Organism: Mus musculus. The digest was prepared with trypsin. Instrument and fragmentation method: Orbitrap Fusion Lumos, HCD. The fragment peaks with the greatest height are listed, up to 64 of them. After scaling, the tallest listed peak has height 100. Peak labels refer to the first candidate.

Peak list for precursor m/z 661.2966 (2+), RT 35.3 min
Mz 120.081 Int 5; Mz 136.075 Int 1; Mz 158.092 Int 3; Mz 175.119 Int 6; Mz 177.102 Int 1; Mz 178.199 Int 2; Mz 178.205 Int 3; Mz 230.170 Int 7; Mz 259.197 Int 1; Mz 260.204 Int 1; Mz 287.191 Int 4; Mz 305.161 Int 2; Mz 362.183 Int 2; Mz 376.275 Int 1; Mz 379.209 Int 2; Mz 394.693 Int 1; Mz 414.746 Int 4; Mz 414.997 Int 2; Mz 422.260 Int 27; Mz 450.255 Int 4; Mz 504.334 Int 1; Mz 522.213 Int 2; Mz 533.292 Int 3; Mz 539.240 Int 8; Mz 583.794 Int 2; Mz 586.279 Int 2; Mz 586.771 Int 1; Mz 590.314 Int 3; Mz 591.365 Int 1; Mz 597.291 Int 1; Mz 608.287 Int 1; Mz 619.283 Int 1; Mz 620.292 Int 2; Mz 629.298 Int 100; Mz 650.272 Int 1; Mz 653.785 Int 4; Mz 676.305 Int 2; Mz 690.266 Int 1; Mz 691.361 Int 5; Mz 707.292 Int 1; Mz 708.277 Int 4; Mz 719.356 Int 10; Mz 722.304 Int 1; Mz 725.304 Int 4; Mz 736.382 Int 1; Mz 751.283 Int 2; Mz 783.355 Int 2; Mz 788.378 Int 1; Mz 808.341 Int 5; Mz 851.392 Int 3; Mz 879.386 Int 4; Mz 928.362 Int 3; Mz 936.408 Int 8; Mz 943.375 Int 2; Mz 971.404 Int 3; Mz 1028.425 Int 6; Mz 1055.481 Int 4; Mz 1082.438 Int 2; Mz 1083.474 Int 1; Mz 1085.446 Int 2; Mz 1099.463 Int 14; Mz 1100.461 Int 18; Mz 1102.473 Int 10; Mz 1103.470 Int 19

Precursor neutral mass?
1320.579 Da, from (m/z − 1.00728) × 2.

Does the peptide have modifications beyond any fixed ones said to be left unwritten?
Yes. Present: a TMT 6/10/11-plex tag on the N-terminus, oxidation on M3 and carbamidomethylation on C6.

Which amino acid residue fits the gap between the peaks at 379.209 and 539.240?
The residue mass of cysteine (C) with carbamidomethylation is 160.031, which matches the gap of 160.031.

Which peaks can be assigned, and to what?
629.298: precursor-CH4SO++, 422.260: a2+, 719.356: b5-CH4SO+, 936.408: b7-CH4SO+, 539.240: y4+, 230.170: tag ion, 175.119: y1+, 808.341: y7-CH4SO+, 120.081: imm. F, 287.191: b1+, 725.304: y6+, 708.277: y6-NH3+, 879.386: b6-CH4SO+, 450.255: b2+, 590.314: b4-CH4SO+, 533.292: b3-CH4SO+, 158.092: y1-NH3+, 971.404: y8-CH4SO+, 522.213: y4-NH3+, 783.355: b5+, 305.161: y2-NH3+, 379.209: y3+, 362.183: y3-NH3+, 136.075: imm. Y, 650.272: y5-H2O+, 1083.474: b8-CH4SO+, 259.197: a1+, 707.292: y6-H2O+, 597.291: b3+

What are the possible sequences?
[TMT6plex]-GYM[Oxidation]GEC[Carbamidomethyl]GFR
Chance of being right: 99%

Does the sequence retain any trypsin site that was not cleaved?
There are none.

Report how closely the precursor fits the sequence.
The theoretical m/z is 661.2970, which gives an error of -0.6 ppm.

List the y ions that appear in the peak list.
y1, y3, y4 and y6.

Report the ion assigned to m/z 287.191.
At m/z 287.191: b1+, corresponding to the first residue (G), charge 1+.